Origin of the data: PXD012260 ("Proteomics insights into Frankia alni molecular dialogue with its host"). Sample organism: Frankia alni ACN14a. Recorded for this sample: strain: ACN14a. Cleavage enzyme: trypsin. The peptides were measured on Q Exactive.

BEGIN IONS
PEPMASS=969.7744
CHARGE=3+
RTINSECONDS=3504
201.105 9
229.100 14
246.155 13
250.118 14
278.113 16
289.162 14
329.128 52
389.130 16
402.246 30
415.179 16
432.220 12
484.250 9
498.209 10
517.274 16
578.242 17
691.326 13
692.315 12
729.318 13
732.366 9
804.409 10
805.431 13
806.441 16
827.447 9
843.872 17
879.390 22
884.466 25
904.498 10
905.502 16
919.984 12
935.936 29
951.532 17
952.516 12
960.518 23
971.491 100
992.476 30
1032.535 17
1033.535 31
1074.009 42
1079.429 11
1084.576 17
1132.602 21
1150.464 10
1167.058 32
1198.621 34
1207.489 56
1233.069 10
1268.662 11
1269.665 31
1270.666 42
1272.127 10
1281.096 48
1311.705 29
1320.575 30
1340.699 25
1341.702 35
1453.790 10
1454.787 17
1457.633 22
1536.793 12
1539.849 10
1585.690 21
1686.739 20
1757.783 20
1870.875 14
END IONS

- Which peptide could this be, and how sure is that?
  VSC(cam)PMWYILATGAHLGAEEEEMGEAR
Confidence: high
Runners-up: none

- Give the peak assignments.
  246.155 is y2+, 329.128 is b3-H2O+, 389.130 is internal C(cam)PM, 415.179 is internal PMW, 432.220 is y4+, 578.242 is internal PMWY, 691.326 is internal PMWYI, 729.318 is y13++, 804.409 is internal PMWYIL, 843.872 is y16++, 879.390 is y17++, 935.936 is y18++, 992.476 is y19++, 1074.009 is y20++, 1079.429 is y9+, 1150.464 is y10+, 1167.058 is y21++, 1207.489 is y11+, 1281.096 is y23++, 1320.575 is y12+, 1457.633 is y13+, 1585.690 is y15+, 1686.739 is y16+, 1757.783 is y17+, 1870.875 is y18+